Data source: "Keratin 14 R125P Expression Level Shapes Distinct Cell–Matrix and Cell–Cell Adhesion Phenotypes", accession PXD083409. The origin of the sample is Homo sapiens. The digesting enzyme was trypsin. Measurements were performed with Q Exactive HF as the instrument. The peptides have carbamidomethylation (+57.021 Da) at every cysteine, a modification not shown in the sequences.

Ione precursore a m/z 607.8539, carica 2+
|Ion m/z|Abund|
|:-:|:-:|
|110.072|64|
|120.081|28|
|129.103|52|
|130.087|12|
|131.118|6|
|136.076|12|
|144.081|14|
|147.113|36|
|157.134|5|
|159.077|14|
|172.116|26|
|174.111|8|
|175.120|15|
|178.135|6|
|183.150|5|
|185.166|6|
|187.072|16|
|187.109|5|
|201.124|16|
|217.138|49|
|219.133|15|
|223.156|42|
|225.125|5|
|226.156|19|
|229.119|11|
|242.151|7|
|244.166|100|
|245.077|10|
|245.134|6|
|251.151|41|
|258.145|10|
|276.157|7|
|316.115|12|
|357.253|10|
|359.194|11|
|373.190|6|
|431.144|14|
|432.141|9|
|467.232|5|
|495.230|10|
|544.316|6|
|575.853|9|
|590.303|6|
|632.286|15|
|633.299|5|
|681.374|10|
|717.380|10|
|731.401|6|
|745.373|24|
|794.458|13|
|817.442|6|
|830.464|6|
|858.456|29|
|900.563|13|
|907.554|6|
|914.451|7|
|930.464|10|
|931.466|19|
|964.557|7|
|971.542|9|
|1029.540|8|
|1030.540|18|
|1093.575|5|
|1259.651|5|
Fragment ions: y1 = 147.113, y2 = 244.166, y3 = 357.253, y8 = 964.557, b2 = 251.151, b5 = 632.286, b6 = 745.373, b6²⁺ = 373.190, b7 = 858.456, b8 = 971.542, y1-H2O = 129.103, y1-NH3 = 130.087, y2-H2O = 226.156, y8-CH4SO = 900.563, b6-CH4SO = 681.374, b7-CH4SO = 794.458, a2 = 223.156, a6 = 717.380, a7 = 830.464, precursor-CH4SO²⁺ = 575.853, int(LS) = 201.124, int(LSM(ox)F) = 495.230, Imm-H = 110.072, Imm-F = 120.081
Matches: {"HLSM(ox)FILLPK": "very high"}
Error: +3.2 ppm; Intensity explained: 58%; Source protein: Serpin B5 (SERPINB5, P36952); Protein positions: 225-234; Stretches of unproven order: H1-L2, S3-F5